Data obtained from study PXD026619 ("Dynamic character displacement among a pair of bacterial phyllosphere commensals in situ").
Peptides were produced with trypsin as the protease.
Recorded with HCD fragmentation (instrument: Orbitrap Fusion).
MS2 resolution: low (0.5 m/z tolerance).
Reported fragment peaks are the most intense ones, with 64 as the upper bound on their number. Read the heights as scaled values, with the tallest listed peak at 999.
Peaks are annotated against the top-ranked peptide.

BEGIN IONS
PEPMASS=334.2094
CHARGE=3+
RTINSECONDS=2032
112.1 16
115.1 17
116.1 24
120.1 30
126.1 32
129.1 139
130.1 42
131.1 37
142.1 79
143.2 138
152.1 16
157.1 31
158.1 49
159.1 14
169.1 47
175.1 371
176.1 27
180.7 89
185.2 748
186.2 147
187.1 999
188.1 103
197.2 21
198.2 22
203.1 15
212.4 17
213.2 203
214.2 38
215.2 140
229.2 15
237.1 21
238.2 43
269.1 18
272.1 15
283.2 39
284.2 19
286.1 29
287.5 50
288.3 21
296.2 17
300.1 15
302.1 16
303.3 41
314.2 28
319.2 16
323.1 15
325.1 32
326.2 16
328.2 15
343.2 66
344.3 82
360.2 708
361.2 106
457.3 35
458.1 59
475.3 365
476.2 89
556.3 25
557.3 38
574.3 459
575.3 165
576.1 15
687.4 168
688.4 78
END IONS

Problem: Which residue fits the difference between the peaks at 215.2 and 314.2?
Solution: The match is valine (V): gap 99.0, residue mass 99.1.

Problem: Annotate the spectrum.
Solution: y1 +R at 175.1, y2 +K at 303.3, y3 +G at 360.2, y3(2+) at 180.7, y4 +D at 475.3, y4(2+) at 238.2, y5 +V at 574.3, y6 +L at 687.4, y6(2+) at 344.3, b2 +TL at 215.2, b3 +V at 314.2, y1-H2O at 157.1, y3-NH3 at 343.2, y4-H2O at 457.3, y5-H2O at 556.3, y5-NH3 at 557.3, b2-H2O at 197.2, a2 at 187.1, y3 13C at 361.2, y4 13C at 476.2, y5 13C at 575.3, y6 13C at 688.4

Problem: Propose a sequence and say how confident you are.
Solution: TLVLVDGKR (99%)